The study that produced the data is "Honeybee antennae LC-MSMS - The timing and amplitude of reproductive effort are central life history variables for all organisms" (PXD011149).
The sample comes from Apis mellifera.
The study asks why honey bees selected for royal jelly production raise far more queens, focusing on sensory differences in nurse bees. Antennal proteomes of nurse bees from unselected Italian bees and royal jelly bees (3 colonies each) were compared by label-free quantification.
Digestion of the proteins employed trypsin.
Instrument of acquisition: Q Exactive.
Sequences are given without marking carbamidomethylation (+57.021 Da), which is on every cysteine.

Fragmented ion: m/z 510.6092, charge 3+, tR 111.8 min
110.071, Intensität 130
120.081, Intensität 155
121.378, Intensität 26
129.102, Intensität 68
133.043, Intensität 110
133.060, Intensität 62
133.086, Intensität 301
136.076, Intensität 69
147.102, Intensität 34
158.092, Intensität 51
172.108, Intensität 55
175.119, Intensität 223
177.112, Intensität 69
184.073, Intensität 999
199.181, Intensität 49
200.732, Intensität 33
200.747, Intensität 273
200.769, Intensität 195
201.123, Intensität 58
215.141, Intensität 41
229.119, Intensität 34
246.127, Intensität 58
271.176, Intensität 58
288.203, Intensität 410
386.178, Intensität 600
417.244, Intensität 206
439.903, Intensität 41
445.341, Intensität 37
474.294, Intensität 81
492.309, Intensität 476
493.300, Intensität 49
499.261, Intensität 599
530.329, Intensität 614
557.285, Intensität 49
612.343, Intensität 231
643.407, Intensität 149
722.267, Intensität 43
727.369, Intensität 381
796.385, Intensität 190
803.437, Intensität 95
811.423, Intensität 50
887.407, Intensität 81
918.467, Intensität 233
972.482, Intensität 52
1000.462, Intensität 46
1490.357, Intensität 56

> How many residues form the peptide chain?
12 residues long.

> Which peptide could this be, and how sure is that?
RNDLIDCLIELR
How sure: almost certain

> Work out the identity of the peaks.
133.043 imm. C(cam), 158.092 y1-NH3, 175.119 y1, 201.123 internal DL-CO, 229.119 internal DL, 271.176 y2-NH3, 288.203 y2, 386.178 b3, 417.244 y3, 499.261 b4, 530.329 y4, 557.285 b9++, 612.343 b5, 643.407 y5, 727.369 b6, 803.437 y6, 887.407 b7, 918.467 y7

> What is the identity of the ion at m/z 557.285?
The peak at m/z 557.285 is b9++: the first 9 residues (RNDLIDCLI), charge 2+.

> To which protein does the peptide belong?
Cytochrome P450 (CYP6AQ1, F1DPP0), residues 274 to 285 (other genes whose proteins hold it: 1).

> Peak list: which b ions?
b3, b4, b5, b6, b7 and b9.